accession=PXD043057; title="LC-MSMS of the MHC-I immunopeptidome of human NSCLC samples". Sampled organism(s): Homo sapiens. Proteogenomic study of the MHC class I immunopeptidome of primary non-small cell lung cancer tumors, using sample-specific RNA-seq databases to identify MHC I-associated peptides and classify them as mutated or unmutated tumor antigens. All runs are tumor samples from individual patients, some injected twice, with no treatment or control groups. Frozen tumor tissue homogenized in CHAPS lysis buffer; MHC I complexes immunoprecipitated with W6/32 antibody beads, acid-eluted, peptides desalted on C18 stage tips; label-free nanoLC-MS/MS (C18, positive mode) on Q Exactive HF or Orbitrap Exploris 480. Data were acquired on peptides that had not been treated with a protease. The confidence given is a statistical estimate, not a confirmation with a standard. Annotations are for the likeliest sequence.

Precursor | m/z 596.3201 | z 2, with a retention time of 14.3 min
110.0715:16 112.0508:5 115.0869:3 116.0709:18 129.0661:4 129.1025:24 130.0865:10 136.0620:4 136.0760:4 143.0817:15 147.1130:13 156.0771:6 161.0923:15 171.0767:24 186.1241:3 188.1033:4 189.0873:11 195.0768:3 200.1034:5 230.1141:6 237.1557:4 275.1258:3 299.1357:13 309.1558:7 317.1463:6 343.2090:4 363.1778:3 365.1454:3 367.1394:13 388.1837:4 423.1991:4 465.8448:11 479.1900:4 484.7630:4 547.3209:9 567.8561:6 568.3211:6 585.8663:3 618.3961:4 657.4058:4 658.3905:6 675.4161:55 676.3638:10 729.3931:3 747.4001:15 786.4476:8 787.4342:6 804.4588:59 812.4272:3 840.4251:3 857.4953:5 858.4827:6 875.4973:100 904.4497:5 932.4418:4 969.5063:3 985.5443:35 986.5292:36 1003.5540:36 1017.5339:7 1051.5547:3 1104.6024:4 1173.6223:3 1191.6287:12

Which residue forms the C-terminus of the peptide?
Lysine, K.

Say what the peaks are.
129.1025 = y(1)-H2O; 130.0865 = y(1)-NH3; 147.1130 = y(1); 161.0923 = a(2); 171.0767 = b(2)-H2O; 189.0873 = b(2); 200.1034 = int QA; 230.1141 = int TQ; 299.1357 = b(3)-H2O; 317.1463 = b(3); 388.1837 = b(4); 618.3961 = y(5); 657.4058 = y(6)-H2O; 658.3905 = y(6)-NH3; 675.4161 = y(6); 786.4476 = y(7)-H2O; 787.4342 = y(7)-NH3; 804.4588 = y(7); 875.4973 = y(8); 904.4497 = a(9); 932.4418 = b(9); 985.5443 = y(9)-H2O; 986.5292 = y(9)-NH3; 1003.5540 = y(9); 1104.6024 = y(10); 1191.6287 = precursor

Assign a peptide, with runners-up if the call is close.
STQAEGTRTLK (99%)

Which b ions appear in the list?
b2, b3, b4 and b9.

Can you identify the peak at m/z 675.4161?
What appears at m/z 675.4161 is y(6), namely the last 6 residues (GTRTLK), charge 1+.

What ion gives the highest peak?
Peak at m/z 875.4973, assigned y(8): the last 8 residues (AEGTRTLK), charge 1+.